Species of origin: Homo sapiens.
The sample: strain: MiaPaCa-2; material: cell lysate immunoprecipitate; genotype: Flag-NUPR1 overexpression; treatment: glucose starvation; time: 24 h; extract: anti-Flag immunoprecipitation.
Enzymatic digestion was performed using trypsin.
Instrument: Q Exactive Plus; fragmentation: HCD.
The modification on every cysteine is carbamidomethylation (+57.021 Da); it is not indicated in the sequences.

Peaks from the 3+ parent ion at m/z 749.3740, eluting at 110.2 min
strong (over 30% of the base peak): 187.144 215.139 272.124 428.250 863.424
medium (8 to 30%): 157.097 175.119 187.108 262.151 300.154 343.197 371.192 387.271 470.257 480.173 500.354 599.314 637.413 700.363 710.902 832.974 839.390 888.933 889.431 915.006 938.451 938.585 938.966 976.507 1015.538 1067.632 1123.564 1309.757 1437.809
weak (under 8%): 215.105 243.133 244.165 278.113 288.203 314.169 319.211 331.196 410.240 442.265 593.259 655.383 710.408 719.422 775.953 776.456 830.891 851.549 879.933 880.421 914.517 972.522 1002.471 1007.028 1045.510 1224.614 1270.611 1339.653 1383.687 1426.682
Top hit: GVDVVVGGHSN(deam)TFLYTGNPPSK
Reliability: very strong, 98%
Formula: C100H152N26O33
Calculated monoisotopic mass: 2245.1015 Da
Bond coverage: 15 of 21
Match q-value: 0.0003
Observed mass: 2245.100 Da
Labelled peaks:
| m/z | ion |
|---|---|
| 157.10 | b2 |
| 272.12 | b3 |
| 314.17 | y3-NH3 |
| 331.20 | y3 |
| 343.20 | a4 |
| 371.19 | b4 |
| 410.24 | y4-H2O |
| 428.25 | y4 |
| 442.27 | a5 |
| 470.26 | b5 |
| 599.31 | y6 |
| 700.36 | y7 |
| 830.89 | y16-NH3^2+ |
| 839.39 | y16^2+ |
| 863.42 | y8 |
| 879.93 | y17-H2O^2+ |
| 880.42 | y17-NH3^2+ |
| 888.93 | y17^2+ |
| 889.43 | y17^2+ iso1 |
| 976.51 | y9 |
| 1045.51 | y20^2+ |
| 1123.56 | y10 |
| 1224.61 | y11 |
| 1270.61 | b13 |
| 1339.65 | y12 |
| 1383.69 | b14 |
| 1426.68 | y13 |